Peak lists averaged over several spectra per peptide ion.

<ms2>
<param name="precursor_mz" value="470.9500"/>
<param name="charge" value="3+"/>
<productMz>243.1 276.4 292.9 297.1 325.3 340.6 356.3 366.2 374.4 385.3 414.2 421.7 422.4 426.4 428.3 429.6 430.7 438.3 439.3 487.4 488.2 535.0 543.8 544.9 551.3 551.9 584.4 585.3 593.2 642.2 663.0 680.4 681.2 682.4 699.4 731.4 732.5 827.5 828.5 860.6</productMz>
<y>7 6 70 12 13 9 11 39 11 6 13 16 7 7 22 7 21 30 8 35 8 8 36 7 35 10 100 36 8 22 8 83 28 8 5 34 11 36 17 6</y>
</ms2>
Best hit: AGPVLLEFPLLNK - 0.99
Mods: none
Chemical formula: C68H111N15O17
Bond coverage: 8 of 12
Protein's organism: Escherichia coli
Peak annotations: y2-H2O at 243.1; b6++ at 276.4; y5++ at 292.9; b4 at 325.3; b7++ at 340.6; y3-H2O at 356.3; y6++ at 366.2; y3 at 374.4; b8++ at 414.2; y7++ at 430.7; b5 at 438.3; b5 13C at 439.3; y4 or y8++ at 487.4; y9-H2O++ at 535.0; y9++ at 543.8; b6 at 551.3; y5 at 584.4; y5 13C at 585.3; y10++ at 593.2; y11++ at 642.2; b7 at 680.4; y6 at 731.4; y6 13C at 732.5; b8 at 827.5; b8 13C at 828.5; y7 at 860.6

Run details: Organism of origin: Escherichia coli. Acquired with CID fragmentation. Expect fragment mass errors of up to 0.5 m/z.